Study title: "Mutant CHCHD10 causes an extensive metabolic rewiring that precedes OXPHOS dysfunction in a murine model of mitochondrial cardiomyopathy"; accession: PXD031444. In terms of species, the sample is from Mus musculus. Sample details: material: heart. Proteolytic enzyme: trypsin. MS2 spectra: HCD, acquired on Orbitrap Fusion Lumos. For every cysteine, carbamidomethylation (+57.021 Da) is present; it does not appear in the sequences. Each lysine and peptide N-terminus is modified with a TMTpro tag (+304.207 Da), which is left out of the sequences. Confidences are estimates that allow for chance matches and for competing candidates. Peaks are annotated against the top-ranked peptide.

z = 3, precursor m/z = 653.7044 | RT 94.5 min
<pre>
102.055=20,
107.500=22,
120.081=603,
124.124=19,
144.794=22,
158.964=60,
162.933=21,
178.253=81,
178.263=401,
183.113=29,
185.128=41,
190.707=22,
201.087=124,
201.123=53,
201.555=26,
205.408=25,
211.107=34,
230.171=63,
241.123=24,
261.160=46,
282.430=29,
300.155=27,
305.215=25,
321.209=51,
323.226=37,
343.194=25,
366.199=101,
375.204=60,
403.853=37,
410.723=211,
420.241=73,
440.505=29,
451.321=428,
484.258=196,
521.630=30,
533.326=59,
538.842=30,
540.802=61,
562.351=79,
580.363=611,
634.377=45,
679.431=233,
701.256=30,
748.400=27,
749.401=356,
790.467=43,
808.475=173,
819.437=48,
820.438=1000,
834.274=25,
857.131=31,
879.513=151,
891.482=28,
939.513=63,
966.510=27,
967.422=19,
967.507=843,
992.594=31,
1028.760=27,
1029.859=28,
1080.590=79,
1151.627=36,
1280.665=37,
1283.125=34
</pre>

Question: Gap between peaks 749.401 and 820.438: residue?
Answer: Taking the difference yields 71.037, in agreement with alanine (A), residue mass 71.037.

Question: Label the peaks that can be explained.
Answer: 451.321 [y1]; 580.363 [y2]; 679.431 [y3]; 808.475 [y4]; 879.513 [y5]; 992.594 [y6]; 420.241 [b1]; 533.326 [b2]; 634.377 [b3]; 749.401 [b4]; 820.438 [b5]; 967.507 [b6]; 1080.590 [b7]; 1151.627 [b8]; 1280.665 [b9]; 562.351 [y2-H2O]; 790.467 [y4-H2O]; 939.513 [a6]; 185.128 [int LA]; 201.087 [int AE]; 261.160 [int FL]; 300.155 [int AEV]; 102.055 [immonium E]; 120.081 [immonium F]; 305.215 [tag ion]

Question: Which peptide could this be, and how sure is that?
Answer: DLTDAFLAEVEK
Confidence in the match: secure

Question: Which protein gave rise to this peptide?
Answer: Cytochrome P450 2D26 (Cyp2d26, Q8CIM7), residues 273 to 284; the same sequence is also encoded elsewhere (other genes: 1).

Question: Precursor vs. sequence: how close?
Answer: The m/z calculates to 653.7025, so the error is +2.9 ppm.

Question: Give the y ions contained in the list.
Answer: y1, y2, y3, y4, y5 and y6.

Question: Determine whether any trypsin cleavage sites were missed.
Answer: None.